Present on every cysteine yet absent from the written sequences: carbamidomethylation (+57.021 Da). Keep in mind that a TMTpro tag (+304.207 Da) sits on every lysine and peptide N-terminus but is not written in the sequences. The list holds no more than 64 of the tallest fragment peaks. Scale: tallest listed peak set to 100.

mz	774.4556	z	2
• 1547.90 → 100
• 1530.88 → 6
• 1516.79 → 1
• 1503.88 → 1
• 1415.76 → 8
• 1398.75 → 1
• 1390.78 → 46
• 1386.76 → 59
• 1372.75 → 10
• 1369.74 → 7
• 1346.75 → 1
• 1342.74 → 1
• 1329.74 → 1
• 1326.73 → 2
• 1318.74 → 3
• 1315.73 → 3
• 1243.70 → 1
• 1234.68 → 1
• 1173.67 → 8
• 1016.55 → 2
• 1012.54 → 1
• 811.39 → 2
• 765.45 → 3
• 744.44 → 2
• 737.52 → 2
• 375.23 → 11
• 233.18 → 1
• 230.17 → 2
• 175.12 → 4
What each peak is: {"175.12": "y1", "375.23": "y3", "811.39": "y7", "737.52": "b1", "1173.67": "b5", "765.45": "p-H2O++", "1547.90": "p"}
Suggested sequence: KYGTDLSR, 90%
PTMs: only the fixed ones | Monoisotopic mass: 1546.8964 Da | Bond coverage: 3 of 7 | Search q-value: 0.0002 | Species: Rattus norvegicus | Measured neutral mass: 1546.897 Da | Order not shown by the fragments: Y2-D5, L6-S7

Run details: The biological material was derived from Rattus norvegicus. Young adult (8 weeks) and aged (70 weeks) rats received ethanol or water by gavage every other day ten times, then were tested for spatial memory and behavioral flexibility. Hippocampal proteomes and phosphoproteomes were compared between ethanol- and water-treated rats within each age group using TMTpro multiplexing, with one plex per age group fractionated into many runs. Sample conditions: material: hippocampus; time: aged (70 weeks old at start); tmt mix: ethanol gavage and water gavage rats; fraction: 10. The proteins were cleaved with trypsin. Spectrometer: Q Exactive HF.